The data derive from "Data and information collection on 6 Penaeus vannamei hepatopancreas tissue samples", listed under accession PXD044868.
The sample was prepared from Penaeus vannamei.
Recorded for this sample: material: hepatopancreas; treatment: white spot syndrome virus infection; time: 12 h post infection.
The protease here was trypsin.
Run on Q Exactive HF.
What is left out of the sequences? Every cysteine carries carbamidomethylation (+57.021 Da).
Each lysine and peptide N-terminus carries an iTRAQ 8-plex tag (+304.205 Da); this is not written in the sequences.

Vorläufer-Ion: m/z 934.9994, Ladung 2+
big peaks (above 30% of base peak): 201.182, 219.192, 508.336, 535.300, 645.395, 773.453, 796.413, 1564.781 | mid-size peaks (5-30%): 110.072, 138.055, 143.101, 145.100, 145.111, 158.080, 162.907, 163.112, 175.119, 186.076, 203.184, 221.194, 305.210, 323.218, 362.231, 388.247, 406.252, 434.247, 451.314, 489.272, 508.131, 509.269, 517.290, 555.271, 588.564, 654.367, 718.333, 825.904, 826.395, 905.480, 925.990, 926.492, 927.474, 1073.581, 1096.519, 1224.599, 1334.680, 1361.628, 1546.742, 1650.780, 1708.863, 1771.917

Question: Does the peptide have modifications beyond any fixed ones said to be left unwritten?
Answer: Modifications to report: none.

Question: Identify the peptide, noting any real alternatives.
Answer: TEFNHYGAHGK - 99%

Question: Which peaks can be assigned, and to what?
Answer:
508.336 → y2
796.413 → b4
773.453 → y5
645.395 → y3
535.300 → b2
926.492 → precursor-18^2 isotope
1224.599 → b8
305.210 → whole tag
110.072 → imm(H)
451.314 → y1
925.990 → precursor-18^2
406.252 → b1
1096.519 → b6
1073.581 → y7
1334.680 → y9
517.290 → b2-18
1361.628 → b9
654.367 → a3